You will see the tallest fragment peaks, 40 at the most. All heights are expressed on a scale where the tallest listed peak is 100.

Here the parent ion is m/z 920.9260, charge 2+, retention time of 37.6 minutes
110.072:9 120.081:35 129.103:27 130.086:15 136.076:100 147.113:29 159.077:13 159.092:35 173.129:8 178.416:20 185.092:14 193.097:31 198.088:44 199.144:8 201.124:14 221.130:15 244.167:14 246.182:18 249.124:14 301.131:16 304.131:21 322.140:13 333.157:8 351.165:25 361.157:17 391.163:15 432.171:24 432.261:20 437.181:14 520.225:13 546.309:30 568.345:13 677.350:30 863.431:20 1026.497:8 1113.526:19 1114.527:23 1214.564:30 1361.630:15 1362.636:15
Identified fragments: y1 +K = 147.113; y2 +V = 246.182; y3 +W = 432.261; y6 +YMH = 863.431; y7 +Y = 1026.497; y8 +S = 1113.526; y9 +T = 1214.564; y10 +F = 1361.630; b2 +AS = 159.077; y1-H2O = 129.103; y1-NH3 = 130.086; b3-H2O = 198.088; b4-H2O = 361.157; int TF-CO = 221.130; int TF = 249.124; int GYT-H2O = 304.131; int GYT = 322.140; int YMH = 432.171; Imm-H = 110.072; Imm-F = 120.081; Imm-Y = 136.076; Imm-W = 159.092; y8 iso1 = 1114.527; y10 iso1 = 1362.636
Putative peptide: ASGYTFTSYYMHWVK
Match confidence: secure
Calculated mass: 1839.8290 Da; Precursor mass error: +4.6 ppm; Bonds covered: 9 of 14; Order not shown by the fragments: A1-S2, G3-T5, Y10-H12

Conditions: The digesting enzyme was trypsin. Precursors were fragmented using HCD; instrument: Orbitrap Fusion Lumos.